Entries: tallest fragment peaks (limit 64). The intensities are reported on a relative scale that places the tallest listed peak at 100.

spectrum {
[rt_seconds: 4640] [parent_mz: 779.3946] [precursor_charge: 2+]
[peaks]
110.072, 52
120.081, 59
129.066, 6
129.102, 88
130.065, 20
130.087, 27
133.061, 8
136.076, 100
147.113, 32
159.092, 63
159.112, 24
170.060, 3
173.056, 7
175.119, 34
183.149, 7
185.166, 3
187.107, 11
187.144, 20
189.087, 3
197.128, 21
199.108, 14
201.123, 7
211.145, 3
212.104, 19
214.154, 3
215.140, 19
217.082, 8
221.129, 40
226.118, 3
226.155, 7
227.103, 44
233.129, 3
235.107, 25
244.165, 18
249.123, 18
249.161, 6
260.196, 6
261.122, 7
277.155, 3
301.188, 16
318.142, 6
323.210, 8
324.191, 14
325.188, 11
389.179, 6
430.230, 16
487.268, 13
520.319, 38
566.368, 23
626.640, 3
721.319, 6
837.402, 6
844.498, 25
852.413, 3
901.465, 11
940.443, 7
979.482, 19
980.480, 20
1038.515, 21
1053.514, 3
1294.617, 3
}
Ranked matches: {"TFSAIHDLWWGPK": 0.99}
Modifications: none
Calculated mass: 1556.7776 Da
Precursor error: -1.9 ppm
Share of listed intensity explained: 43%
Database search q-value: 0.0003
Peak annotations: imm(H) at 110.072; imm(F) at 120.081; y1-18 at 129.102; y1-17 at 130.087; y1 at 147.113; imm(W) at 159.092; a2 at 221.129; y2-18 at 226.155; y2 at 244.165; b2 at 249.123; y3 at 301.188; b3-18 at 318.142; b4-18 at 389.179; y4 at 487.268; y7 at 901.465; y8 at 1038.515; b9-18 at 1053.514

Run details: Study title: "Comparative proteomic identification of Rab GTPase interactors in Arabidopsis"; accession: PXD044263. organism=Arabidopsis thaliana. Sample details: strain: Col-0; material: roots; treatment: naphthyl acetic acid; dose: 5 µM; time: 3 days after treatment (17 days growth); medium: 0.3x Murashige and Skoog, 1% sucrose, liquid; extract: anti-GFP co-immunoprecipitation of crosslinked microsomes. Enzyme: trypsin. The experiment used Q Exactive as its mass spectrometer.